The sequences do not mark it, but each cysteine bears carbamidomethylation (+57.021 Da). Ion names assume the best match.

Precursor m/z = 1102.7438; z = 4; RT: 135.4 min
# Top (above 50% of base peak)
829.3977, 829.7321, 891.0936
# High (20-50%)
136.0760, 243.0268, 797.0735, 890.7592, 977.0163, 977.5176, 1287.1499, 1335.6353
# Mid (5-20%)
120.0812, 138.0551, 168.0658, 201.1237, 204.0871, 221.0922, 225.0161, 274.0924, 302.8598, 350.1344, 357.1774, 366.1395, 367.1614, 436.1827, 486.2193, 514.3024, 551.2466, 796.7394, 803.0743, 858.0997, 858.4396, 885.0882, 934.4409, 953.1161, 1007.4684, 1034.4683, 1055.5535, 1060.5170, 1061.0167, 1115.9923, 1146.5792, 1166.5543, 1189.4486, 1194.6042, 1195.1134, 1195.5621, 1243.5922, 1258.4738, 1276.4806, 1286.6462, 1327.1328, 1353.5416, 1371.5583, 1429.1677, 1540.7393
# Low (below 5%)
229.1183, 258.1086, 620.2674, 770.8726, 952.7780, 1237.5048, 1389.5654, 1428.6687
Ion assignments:
mz,ion
136.0760,immonium Y
201.1237,a2
229.1183,b2
350.1344,internal YGE
357.1774,b3
367.1614,internal PGPD
486.2193,b4
551.2466,internal PSPGPD
829.3977,y22+++
829.7321,y22+++ iso1
890.7592,y24+++
891.0936,y24+++ iso1
952.7780,y26+++
953.1161,y26+++ iso1
977.0163,y17++
977.5176,y17++ iso1
1055.5535,y9
1060.5170,y18++
1061.0167,y18++ iso1
1166.5543,y20++
1189.4486,b11
1243.5922,y22++
1258.4738,b12-H2O
1276.4806,b12
1286.6462,y24-H3PO4++
1327.1328,y24-NH3++
1335.6353,y24++
1371.5583,b13-H2O
1389.5654,b13
1428.6687,y26++
1429.1677,y26++ iso1
Match: DLQEDEGSEDASLYGEPSPGPDS(+79.97)PPAELAYRPPLWEQSAK, fairly confident
Molecular formula: C189H280N47O73P
Calculated monoisotopic mass: 4406.9380 Da
Error: +1.8 ppm
Share of listed intensity explained: 66%
Bonds covered: 13 of 39
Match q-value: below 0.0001
Source protein: Spermatogenesis-associated protein 2-like protein (SPATA2L, Q8IUW3)
Species: Homo sapiens
Precursor neutral mass: 4406.946 Da

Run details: The sample derives from Homo sapiens. Experimental condition: material: brain tissue, entorhinal cortex; clinical group: Alzheimer's disease (Braak stage III-IV); extract: Fe(III)-IMAC phosphopeptide enrichment. enzyme=trypsin. How were the spectra acquired? On Q Exactive HF, using HCD.